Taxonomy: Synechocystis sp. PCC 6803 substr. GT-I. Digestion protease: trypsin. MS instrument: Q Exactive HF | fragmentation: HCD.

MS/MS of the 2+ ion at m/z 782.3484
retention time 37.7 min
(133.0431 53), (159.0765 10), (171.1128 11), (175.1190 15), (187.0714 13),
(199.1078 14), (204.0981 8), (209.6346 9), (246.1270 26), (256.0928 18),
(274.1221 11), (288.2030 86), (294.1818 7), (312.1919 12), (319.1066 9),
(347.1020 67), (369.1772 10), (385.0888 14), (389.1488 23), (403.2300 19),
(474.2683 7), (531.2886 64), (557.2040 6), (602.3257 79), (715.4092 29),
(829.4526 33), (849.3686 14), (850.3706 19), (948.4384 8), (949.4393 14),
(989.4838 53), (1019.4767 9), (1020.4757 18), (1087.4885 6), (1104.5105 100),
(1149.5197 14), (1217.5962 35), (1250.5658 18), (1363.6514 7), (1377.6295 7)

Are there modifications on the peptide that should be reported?
Yes, namely carbamidomethylation on C3 and carbamidomethylation on C6.

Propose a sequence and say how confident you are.
GEC[+57.0215]LDC[+57.0215]NLAGADLR
Chance of being right: 99%

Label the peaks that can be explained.
133.0431 = C(cam) immonium; 159.0765 = a2; 175.1190 = y1; 187.0714 = b2; 246.1270 = internal-C[+57.0215]L-CO; 274.1221 = internal-C[+57.0215]L; 288.2030 = y2; 319.1066 = a3; 347.1020 = b3; 389.1488 = internal-C[+57.0215]LD; 403.2300 = y3; 474.2683 = y4; 531.2886 = y5; 557.2040 = b5-H2O; 602.3257 = y6; 715.4092 = y7; 829.4526 = y8; 989.4838 = y9; 1087.4885 = y10-NH3; 1104.5105 = y10; 1217.5962 = y11; 1377.6295 = y12

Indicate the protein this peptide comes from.
Uncharacterized protein slr0516 (slr0516, Q55837), residues 38 to 51.

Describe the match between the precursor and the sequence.
Calculated m/z 782.3481 implies an error of +0.3 ppm.

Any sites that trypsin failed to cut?
Missed sites: 0.

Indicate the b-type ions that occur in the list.
b2 and b3.